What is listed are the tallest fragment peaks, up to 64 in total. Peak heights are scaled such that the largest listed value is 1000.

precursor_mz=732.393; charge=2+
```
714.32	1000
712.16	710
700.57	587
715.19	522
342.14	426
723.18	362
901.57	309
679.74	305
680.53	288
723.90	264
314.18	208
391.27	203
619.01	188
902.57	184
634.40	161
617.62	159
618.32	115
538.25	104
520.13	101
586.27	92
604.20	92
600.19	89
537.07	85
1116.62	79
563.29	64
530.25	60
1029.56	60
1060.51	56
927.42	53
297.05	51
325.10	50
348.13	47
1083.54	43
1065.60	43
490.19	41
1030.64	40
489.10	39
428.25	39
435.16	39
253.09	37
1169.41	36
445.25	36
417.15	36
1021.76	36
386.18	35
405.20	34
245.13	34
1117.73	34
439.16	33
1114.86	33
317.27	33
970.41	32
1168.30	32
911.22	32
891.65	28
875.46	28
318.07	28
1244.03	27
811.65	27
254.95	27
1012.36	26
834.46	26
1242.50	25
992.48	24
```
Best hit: SM[Oxidation]LSKPE[Carbamidomethyl]TLSIGK (confidence 75%)
Peak labels:
- y3, 317.27
- b3, 348.13
- y4-H2O, 386.18
- b4-H2O, 417.15
- b4, 435.16
- b5, 563.29
- y6, 618.32
- p-H2O^2+, 723.18
- y8, 901.57
- y8 13C, 902.57
- y9, 1029.56
- y9 13C, 1030.64
- b9, 1060.51
- y10, 1116.62
- y10 13C, 1117.73
- b11-H2O, 1242.50

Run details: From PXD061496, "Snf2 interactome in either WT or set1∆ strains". The sample was sourced from Saccharomyces cerevisiae. Experimental condition: material: Snf2-GFP affinity purification; extract: GFP nanobody pull-down, in-gel trypsin digest. The enzyme used for digestion was trypsin. Analysis was carried out on Orbitrap Fusion. Expect fragment mass errors of up to 0.5 m/z.